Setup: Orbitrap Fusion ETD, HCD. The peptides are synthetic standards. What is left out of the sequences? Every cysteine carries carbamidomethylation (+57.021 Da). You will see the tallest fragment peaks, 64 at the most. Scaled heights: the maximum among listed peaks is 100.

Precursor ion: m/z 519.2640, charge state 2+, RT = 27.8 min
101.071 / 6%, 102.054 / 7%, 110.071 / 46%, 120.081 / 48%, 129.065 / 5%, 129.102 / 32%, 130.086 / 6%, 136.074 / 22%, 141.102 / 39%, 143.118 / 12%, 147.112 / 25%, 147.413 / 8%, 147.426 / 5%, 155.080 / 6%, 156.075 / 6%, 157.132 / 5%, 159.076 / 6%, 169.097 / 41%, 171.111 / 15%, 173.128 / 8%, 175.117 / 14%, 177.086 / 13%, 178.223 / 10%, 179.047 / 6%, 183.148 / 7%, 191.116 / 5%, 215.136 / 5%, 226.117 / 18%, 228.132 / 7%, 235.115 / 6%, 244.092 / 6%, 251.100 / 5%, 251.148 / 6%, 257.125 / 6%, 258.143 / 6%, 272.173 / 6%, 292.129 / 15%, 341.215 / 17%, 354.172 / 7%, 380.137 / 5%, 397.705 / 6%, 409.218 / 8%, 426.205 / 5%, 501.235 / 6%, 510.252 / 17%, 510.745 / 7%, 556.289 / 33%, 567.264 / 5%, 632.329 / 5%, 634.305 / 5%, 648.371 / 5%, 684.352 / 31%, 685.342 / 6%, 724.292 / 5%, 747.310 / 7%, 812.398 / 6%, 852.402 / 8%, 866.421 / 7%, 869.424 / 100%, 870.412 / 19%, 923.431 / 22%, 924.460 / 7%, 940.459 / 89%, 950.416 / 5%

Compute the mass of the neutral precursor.
(m/z − 1.00728) × 2 = 1036.513 Da.

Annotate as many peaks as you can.
| m/z | ion |
|---|---|
| 175.117 | y1 |
| 409.218 | y3 |
| 556.289 | y4 |
| 684.352 | y5 |
| 812.398 | y6 |
| 869.424 | y7 |
| 940.459 | y8 |
| 169.097 | b2 |
| 226.117 | b3 |
| 354.172 | b4 |
| 397.705 | y6-H2O 2+ |
| 852.402 | y7-NH3 |
| 426.205 | y7-H2O 2+ |
| 923.431 | y8-NH3 |
| 141.102 | a2 |
| 510.252 | precursor-H2O 2+ |
| 510.745 | precursor-NH3 2+ |
| 129.065 | int AG |
| 257.125 | int QQ |
| 101.071 | imm(Q) |
| 120.081 | imm(F) |

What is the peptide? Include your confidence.
PAGQQFSFR
Reliability: 0.99

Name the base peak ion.
The peak at m/z 869.424 is y7: the last 7 residues (GQQFSFR), charge 1+.

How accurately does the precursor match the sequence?
The theoretical value, m/z 519.2618, yields a relative error of +4.3 ppm.

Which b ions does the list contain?
b2, b3 and b4.

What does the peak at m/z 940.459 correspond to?
The ion y8 gives the peak at m/z 940.459; it corresponds to the last 8 residues (AGQQFSFR), charge 1+.